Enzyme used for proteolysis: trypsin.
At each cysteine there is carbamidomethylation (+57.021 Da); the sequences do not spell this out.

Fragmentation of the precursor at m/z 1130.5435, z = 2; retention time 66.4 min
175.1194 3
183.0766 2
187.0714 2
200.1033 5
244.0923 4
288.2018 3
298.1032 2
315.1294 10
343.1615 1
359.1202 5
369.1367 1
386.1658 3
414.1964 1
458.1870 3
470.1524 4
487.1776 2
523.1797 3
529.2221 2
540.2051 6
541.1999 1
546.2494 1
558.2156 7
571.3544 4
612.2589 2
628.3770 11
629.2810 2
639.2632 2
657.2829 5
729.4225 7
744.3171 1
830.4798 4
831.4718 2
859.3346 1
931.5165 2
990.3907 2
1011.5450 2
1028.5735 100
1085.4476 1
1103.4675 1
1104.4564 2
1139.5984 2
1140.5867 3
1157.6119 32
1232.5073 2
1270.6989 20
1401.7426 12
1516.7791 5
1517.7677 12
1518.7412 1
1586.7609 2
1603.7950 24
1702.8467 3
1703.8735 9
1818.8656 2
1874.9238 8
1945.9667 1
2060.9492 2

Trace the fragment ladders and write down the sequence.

Precursor m/z = 1130.5435, charge = 2+, neutral mass = 2259.072 Da.

From the C-terminus, the y series, with water plus one proton (19.018) as its origin:
y1 175.1194: +156.1016 = R
y2 288.2018: +113.0824 = L/I
y ion 571.3544: +283.1526 = a stretch that the mass alone does not identify
y ion 628.3770: +57.0226 = G
y ion 729.4225: +101.0455 = T
y ion 830.4798: +101.0573 = T
y ion 931.5165: +101.0367 = T
y ion 1028.5735: +97.0570 = P
y ion 1157.6119: +129.0384 = E
y ion 1270.6989: +113.0870 = L/I
y ion 1401.7426: +131.0437 = M
y ion 1516.7791: +115.0365 = D
y ion 1603.7950: +87.0159 = S
y ion 1702.8467: +99.0517 = V
y ion 2060.9492: +358.1025 = a stretch that the mass alone does not identify
Remainder from the last y ion to MH+: 199.13 = a gap that fits A + K (order open)

Start at 1.007 (a proton) and follow the b series from the N-terminus:
b2 200.1033: +199.0960 = a gap that fits A + Q (order open)
b3 315.1294: +115.0261 = D
b4 386.1658: +71.0364 = A
b6 558.2156: +172.0498 = a gap that fits D + G (order open)
b7 657.2829: +99.0673 = V
b8 744.3171: +87.0342 = S
b9 859.3346: +115.0175 = D
b10 990.3907: +131.0561 = M
b11 1103.4675: +113.0768 = L/I
b12 1232.5073: +129.0398 = E

These singly charged ions give only part of the sequence: [199.0960]DA[172.0498]VSDMLEPTTTG[283.1526]LR. L is written for L/I.

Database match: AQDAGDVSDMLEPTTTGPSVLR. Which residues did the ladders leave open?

199.0960: AQ, 199.096 by calculation
172.0498: GD, 172.048 by calculation
283.1526: PSV, 283.153 by calculation
Its calculated mass is 2259.069 Da, and the precursor gives 2259.072.

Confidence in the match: almost certain
What each peak is: y1 at 175.1194, b2-NH3 at 183.0766, int(DA) at 187.0714, b2 at 200.1033, int(QD) at 244.0923, y2 at 288.2018, b3-NH3 at 298.1032, b3 at 315.1294, int(AGDV) at 343.1615, int(DAGD) at 359.1202, b4-NH3 at 369.1367, b4 at 386.1658, b6-H2O at 540.2051, b6 at 558.2156, y5 at 571.3544, y6 at 628.3770, b7-H2O at 639.2632, b7 at 657.2829, y7 at 729.4225, b8 at 744.3171, y8 at 830.4798, b9 at 859.3346, y9 at 931.5165, b10 at 990.3907, y10-NH3 at 1011.5450, y10 at 1028.5735, b11-H2O at 1085.4476, b11 at 1103.4675, y11-H2O at 1139.5984, y11-NH3 at 1140.5867, y11 at 1157.6119, b12 at 1232.5073, y12 at 1270.6989, y13 at 1401.7426, y14 at 1516.7791, y15-NH3 at 1586.7609, y15 at 1603.7950, y16 at 1702.8467, y18 at 1874.9238, y19 at 1945.9667, y20 at 2060.9492